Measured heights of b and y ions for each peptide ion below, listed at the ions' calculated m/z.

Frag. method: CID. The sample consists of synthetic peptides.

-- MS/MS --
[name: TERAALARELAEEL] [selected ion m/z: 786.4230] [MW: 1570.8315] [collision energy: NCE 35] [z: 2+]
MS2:
	387.199=10 [b3]
	435.251=9 [b8(2+)]
	458.236=3 [b4]
	499.773=14 [b9(2+)]
	529.273=4 [b5]
	556.315=9 [b10(2+)]
	591.833=14 [b11(2+)]
	642.357=23 [b6]
	656.354=50 [b12(2+)]
	671.378=100 [y12(2+)]
	703.351=3 [y6]
	713.394=9 [b7]
	720.876=76 [b13(2+)]
	735.899=7 [y13(2+)]
	859.452=6 [y7]
	869.495=4 [b8]
	930.489=14 [y8]
	1043.573=10 [y9]
	1114.610=13 [y10]
	1185.647=30 [y11]

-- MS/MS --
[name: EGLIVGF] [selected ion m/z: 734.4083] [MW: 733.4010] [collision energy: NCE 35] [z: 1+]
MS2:
	300.155=19 [b3]
	322.176=8 [y3]
	413.239=40 [b4]
	435.260=11 [y4]
	512.308=100 [b5]
	548.344=2 [y5]
	569.329=51 [b6]

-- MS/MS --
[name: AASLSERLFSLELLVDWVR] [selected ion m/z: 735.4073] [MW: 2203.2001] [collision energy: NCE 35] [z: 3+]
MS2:
	274.187=8 [y2]
	343.198=3 [b4]
	358.190=5 [b7(2+)]
	394.227=3 [y6(2+)]
	430.230=5 [b5]
	450.769=5 [y7(2+)]
	460.267=27 [y3]
	488.267=5 [b9(2+)]
	515.290=6 [y8(2+)]
	531.783=9 [b10(2+)]
	559.272=8 [b6]
	571.832=6 [y9(2+)]
	575.294=67 [y4]
	588.325=17 [b11(2+)]
	615.348=6 [y10(2+)]
	652.846=67 [b12(2+)]
	674.362=97 [y5]
	688.882=6 [y11(2+)]
	709.388=97 [b13(2+)]
	715.373=11 [b7]
	745.424=2 [y12(2+)]
	765.930=100 [b14(2+)]
	787.446=39 [y6]
	815.464=86 [b15(2+)]
	823.475=5 [y13(2+)]
	828.457=9 [b8]
	872.978=33 [b16(2+)]
	887.996=5 [y14(2+)]
	900.530=33 [y7]
	931.512=14 [y15(2+)]
	966.017=27 [b17(2+)]
	975.526=19 [b9]
	988.054=6 [y16(2+)]
	1015.552=67 [b18(2+)]
	1029.573=17 [y8]
	1031.570=5 [y17(2+)]
	1062.558=8 [b10]
	1067.089=2 [y18(2+)]
	1142.657=5 [y9]
	1175.642=8 [b11]
	1229.689=3 [y10]
	1304.684=8 [b12]
	1417.769=3 [b13]

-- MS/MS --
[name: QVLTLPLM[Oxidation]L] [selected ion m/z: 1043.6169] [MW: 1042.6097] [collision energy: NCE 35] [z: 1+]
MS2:
	392.221=2 [y3]
	442.266=2 [b4]
	489.274=100 [y4]
	555.350=6 [b5]
	602.358=12 [y5]
	703.406=7 [y6]
	765.487=4 [b7]
	816.490=7 [y7]
	912.522=4 [b8]
	915.558=2 [y8]

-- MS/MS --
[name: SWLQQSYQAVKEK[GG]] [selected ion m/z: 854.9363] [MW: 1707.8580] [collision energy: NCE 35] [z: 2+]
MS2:
	261.156=9 [y1]
	274.119=12 [b2]
	387.203=7 [b3]
	390.198=12 [y2]
	490.264=2 [y7(2+)]
	515.261=5 [b4]
	518.293=100 [y3]
	597.809=2 [y9(2+)]
	617.362=27 [y4]
	643.320=7 [b5]
	660.341=2 [b11(2+)]
	661.839=8 [y10(2+)]
	688.399=38 [y5]
	718.381=34 [y11(2+)]
	724.862=2 [b12(2+)]
	730.352=6 [b6]
	811.420=3 [y12(2+)]
	816.457=18 [y6]
	893.415=5 [b7]
	979.521=21 [y7]
	1021.474=8 [b8]
	1066.553=35 [y8]
	1092.511=12 [b9]
	1191.579=34 [b10]
	1194.611=22 [y9]
	1319.674=5 [b11]
	1322.670=10 [y10]
	1435.754=4 [y11]
	1448.717=19 [b12]

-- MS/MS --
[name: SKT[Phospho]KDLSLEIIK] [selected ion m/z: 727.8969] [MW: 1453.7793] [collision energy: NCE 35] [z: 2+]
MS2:
	216.134=35 [b2]
	260.197=17 [y2]
	351.723=4 [y6(2+)]
	373.281=33 [y3]
	377.181=2 [b6(2+)]
	397.148=15 [b3]
	408.265=5 [y7(2+)]
	465.779=6 [y8(2+)]
	477.239=6 [b8(2+)]
	502.324=30 [y4]
	525.243=31 [b4]
	529.826=21 [y9(2+)]
	541.760=15 [b9(2+)]
	598.302=48 [b10(2+)]
	615.408=42 [y5]
	620.333=14 [y10(2+)]
	640.270=41 [b5]
	654.844=83 [b11(2+)]
	684.381=30 [y11(2+)]
	702.440=76 [y6]
	753.354=25 [b6]
	815.524=100 [y7]
	840.386=8 [b7]
	930.551=92 [y8]
	953.470=13 [b8]
	1058.646=90 [y9]
	1082.513=16 [b9]
	1195.597=26 [b10]
	1239.660=16 [y10]
	1308.681=30 [b11]

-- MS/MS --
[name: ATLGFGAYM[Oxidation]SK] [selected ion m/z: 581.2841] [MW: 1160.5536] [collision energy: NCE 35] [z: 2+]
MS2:
	234.145=5 [y2]
	286.176=6 [b3]
	308.144=2 [y5(2+)]
	343.198=13 [b4]
	381.180=16 [y3]
	410.189=9 [y7(2+)]
	490.266=32 [b5]
	495.242=100 [y9(2+)]
	544.244=23 [y4]
	545.766=16 [y10(2+)]
	547.287=5 [b6]
	615.281=14 [y5]
	618.325=9 [b7]
	672.302=90 [y6]
	781.388=8 [b8]
	819.371=31 [y7]
	876.392=52 [y8]
	928.423=7 [b9]
	989.476=12 [y9]
	1015.455=4 [b10]

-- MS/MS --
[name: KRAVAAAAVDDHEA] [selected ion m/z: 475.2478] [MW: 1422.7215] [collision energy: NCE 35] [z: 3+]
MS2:
	143.105=5 [b2(2+)]
	219.098=2 [y2]
	263.677=5 [b5(2+)]
	285.203=29 [b2]
	299.195=24 [b6(2+)]
	334.714=52 [b7(2+)]
	343.143=17 [y6(2+)]
	356.156=32 [y3]
	370.232=100 [b8(2+)]
	378.662=8 [y7(2+)]
	414.180=4 [y8(2+)]
	419.767=56 [b9(2+)]
	449.699=2 [y9(2+)]
	455.309=3 [b4]
	526.346=18 [b5]
	534.751=7 [y11(2+)]
	570.270=2 [y12(2+)]
	586.210=92 [y5]
	597.383=29 [b6]
	603.323=40 [b12(2+)]
	668.420=35 [b7]
	685.279=63 [y6]
	739.457=29 [b8]
	756.316=32 [y7]
	827.353=9 [y8]
	898.390=2 [y9]

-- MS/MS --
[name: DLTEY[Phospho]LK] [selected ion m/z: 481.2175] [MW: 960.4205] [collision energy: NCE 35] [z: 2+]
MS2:
	229.118=33 [b2]
	260.197=2 [y2]
	330.166=11 [b3]
	367.162=11 [y5(2+)]
	423.704=2 [y6(2+)]
	459.209=4 [b4]
	503.227=8 [y3]
	632.269=22 [y4]
	702.238=2 [b5]
	733.317=100 [y5]
	815.322=2 [b6]

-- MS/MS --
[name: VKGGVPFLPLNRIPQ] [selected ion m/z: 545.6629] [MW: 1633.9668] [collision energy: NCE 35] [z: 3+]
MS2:
	244.129=21 [y2]
	342.214=9 [b4]
	343.205=2 [b7(2+)]
	357.213=2 [y3]
	399.747=12 [b8(2+)]
	419.251=100 [y7(2+)]
	441.282=3 [b5]
	448.274=2 [b9(2+)]
	475.793=4 [y8(2+)]
	504.816=7 [b10(2+)]
	513.314=2 [y4]
	597.853=7 [y10(2+)]
	627.357=10 [y5]
	639.888=6 [b12(2+)]
	685.403=7 [b7]
	696.430=57 [b13(2+)]
	704.409=1 [y13(2+)]
	740.441=3 [y6]
	744.956=4 [b14(2+)]
	798.487=34 [b8]
	837.494=25 [y7]

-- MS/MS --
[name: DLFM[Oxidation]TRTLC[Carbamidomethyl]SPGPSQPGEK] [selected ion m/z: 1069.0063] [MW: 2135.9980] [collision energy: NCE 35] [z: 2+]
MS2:
	430.230=76 [y4]
	523.222=2 [b4]
	558.288=4 [y5]
	645.320=2 [y6]
	742.373=13 [y7]
	746.850=2 [b13(2+)]
	757.375=7 [y14(2+)]
	780.371=7 [b6]
	799.394=13 [y8]
	807.899=11 [y15(2+)]
	854.395=4 [b15(2+)]
	881.419=13 [b7]
	896.447=62 [y9]
	902.921=4 [b16(2+)]
	931.432=4 [b17(2+)]
	954.951=11 [y17(2+)]
	983.479=42 [y10]
	994.503=24 [b8]
	995.953=18 [b18(2+)]
	1011.493=100 [y18(2+)]
	1143.510=16 [y11]
	1154.533=24 [b9]
	1241.565=53 [b10]
	1256.594=4 [y12]
	1357.642=9 [y13]
	1395.640=13 [b12]
	1492.692=2 [b13]
	1513.743=4 [y14]
	1579.724=9 [b14]
	1614.790=4 [y15]
	1707.783=53 [b15]